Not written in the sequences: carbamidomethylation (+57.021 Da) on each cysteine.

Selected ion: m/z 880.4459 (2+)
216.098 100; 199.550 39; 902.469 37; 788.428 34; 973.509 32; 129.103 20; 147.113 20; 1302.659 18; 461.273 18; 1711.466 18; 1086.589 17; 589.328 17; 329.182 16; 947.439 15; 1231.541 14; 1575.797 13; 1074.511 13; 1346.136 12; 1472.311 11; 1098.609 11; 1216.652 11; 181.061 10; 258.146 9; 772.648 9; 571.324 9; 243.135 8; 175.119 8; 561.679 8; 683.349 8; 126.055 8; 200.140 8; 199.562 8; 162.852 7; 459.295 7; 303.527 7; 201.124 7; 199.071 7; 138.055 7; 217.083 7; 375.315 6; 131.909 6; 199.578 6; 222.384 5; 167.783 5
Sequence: SQLESELANAQQSVQK (firm)
PTMs: none; Elemental formula: C72H122N22O29; Explained intensity: 56%; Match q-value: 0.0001
Peak annotations: 216.098 b2 | 902.469 y8 | 788.428 y7 | 973.509 y9 | 129.103 y1-H2O | 147.113 y1 | 1302.659 y12 | 461.273 y4 | 1086.589 y10 | 589.328 y5 | 329.182 b3 | 258.146 y2-NH3 | 571.324 y5-H2O | 243.135 internal LE | 199.071 b2-NH3 | 217.083 internal ES

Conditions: Organism(s): Schistosoma mansoni. Sample conditions: material: esophageal fragment; time: adult, 45 days after mouse infection. The protease used was trypsin.